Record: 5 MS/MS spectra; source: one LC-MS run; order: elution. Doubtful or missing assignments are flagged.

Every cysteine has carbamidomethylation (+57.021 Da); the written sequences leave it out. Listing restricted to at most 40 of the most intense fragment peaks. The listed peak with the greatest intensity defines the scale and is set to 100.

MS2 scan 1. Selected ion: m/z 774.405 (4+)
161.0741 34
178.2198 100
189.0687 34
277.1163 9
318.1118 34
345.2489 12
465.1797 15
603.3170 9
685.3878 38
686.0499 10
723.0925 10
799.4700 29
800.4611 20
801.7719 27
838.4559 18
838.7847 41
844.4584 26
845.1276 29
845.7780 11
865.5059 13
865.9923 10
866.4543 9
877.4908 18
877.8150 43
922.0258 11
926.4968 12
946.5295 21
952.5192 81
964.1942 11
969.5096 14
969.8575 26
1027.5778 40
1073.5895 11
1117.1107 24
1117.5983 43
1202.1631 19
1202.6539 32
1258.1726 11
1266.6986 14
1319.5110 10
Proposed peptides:
* GMEFVQGLSK(+114.04)PGRPHQWVFPK(+114.04)DVVK: 35%
Explained peaks:
mz,ion
161.0741,a2
189.0687,b2
277.1163,internal EF
318.1118,b3
345.2489,y3
465.1797,b4
685.3878,y5-17
799.4700,y6
801.7719,y19^3
844.4584,y20^3
877.4908,y21^3
926.4968,y22^3
946.5295,y7
952.5192,y15^2
969.5096,y23^3
1027.5778,y8-18
1073.5895,y16^2
1117.1107,y17^2
1202.1631,y19^2

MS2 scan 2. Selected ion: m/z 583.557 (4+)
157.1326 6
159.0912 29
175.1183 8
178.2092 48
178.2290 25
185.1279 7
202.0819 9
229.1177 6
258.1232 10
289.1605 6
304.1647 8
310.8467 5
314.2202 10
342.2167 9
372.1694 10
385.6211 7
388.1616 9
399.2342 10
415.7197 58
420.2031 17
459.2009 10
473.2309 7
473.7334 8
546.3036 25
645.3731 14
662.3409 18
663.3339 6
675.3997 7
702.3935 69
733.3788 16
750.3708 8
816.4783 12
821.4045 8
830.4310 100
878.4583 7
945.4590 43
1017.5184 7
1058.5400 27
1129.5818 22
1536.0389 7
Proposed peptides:
* K(+114.04)VGFVGISNWALDPAK(+114.04)MNR: 90%
Monoisotopic mass: 2330.1954 Da; Taxon: Homo sapiens
Explained peaks:
mz,ion
157.1326,internal AL-28
159.0912,imm. W
175.1183,y1
185.1279,internal AL
202.0819,internal SN
229.1177,internal LD
258.1232,internal WA
289.1605,y2
304.1647,internal VGF
314.2202,a2
342.2167,b2
372.1694,internal NWA
388.1616,internal SNW
399.2342,b3
415.7197,y6^2
420.2031,y3
459.2009,internal SNWA
473.2309,y7^2
546.3036,b4
645.3731,b5
662.3409,y4
702.3935,b6
733.3788,y5
830.4310,y6
945.4590,y7
1058.5400,y8
1129.5818,y9

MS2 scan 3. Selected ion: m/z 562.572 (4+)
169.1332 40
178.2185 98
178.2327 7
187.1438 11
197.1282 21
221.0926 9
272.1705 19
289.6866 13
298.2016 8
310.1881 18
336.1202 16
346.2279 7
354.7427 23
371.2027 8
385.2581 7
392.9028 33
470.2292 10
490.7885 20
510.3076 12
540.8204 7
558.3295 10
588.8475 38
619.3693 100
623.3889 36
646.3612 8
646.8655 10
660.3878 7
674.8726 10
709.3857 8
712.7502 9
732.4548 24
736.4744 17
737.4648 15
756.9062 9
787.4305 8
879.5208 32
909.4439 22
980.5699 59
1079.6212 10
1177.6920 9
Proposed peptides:
* PVAK(+114.04)IIYGDPVTFLPHLPR: 99%
Monoisotopic mass: 2246.2576 Da; Taxon: Homo sapiens
Explained peaks:
mz,ion
169.1332,a2
197.1282,b2
221.0926,internal YG
272.1705,y2
310.1881,y5^2
336.1202,internal YGD
385.2581,y3
392.9028,y10^3
490.7885,y8^2
510.3076,b4
558.3295,internal PVTFL
588.8475,y10^2
619.3693,y5
623.3889,b5
646.3612,y11^2
646.8655,y11^2 isotope
674.8726,y12^2
732.4548,y6
736.4744,b6
879.5208,y7
980.5699,y8

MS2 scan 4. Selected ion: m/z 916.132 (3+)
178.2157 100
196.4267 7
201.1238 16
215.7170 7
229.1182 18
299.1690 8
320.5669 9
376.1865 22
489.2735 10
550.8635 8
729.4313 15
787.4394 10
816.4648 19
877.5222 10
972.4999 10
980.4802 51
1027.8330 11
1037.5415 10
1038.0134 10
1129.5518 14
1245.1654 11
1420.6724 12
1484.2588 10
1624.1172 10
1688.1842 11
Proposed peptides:
* DIFLANLPEAK(+114.04)CSEEVSPMQLIK: 90%
Monoisotopic mass: 2745.3717 Da; Taxon: Homo sapiens
Explained peaks:
mz,ion
201.1238,a2
229.1182,b2
299.1690,internal LAN
376.1865,b3
489.2735,b4
729.4313,y6
787.4394,b7
816.4648,y7
980.4802,y16^2
1129.5518,y19^2
1420.6724,y12

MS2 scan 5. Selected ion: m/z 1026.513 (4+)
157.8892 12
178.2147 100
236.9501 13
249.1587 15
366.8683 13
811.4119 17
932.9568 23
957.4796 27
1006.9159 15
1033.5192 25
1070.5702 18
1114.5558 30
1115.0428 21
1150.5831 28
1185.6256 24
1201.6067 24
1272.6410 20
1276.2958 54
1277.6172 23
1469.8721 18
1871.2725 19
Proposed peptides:
* LYPEGGQLLDEK(+114.04)FQAAYSLTYNTIAMHSGVDTSVLR via the M+1 peak: 55%
Explained peaks:
mz,ion
249.1587,a2
932.9568,y17^2
1070.5702,y10
1114.5558,y20^2
1201.6067,y11
1272.6410,y12

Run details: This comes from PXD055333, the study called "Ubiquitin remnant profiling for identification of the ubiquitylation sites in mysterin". The sample was obtained from Homo sapiens. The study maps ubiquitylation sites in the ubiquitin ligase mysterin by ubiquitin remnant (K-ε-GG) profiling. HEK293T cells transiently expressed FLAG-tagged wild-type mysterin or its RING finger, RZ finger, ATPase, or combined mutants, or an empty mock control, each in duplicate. Recorded for this sample: strain: HEK293T; material: cells; genotype: mysterin RZ finger mutant (H4509A) overexpression; extract: K-ε-GG ubiquitin remnant peptide enrichment. The proteins were cleaved with trypsin. Which instrument and fragmentation? Orbitrap Fusion Lumos and HCD.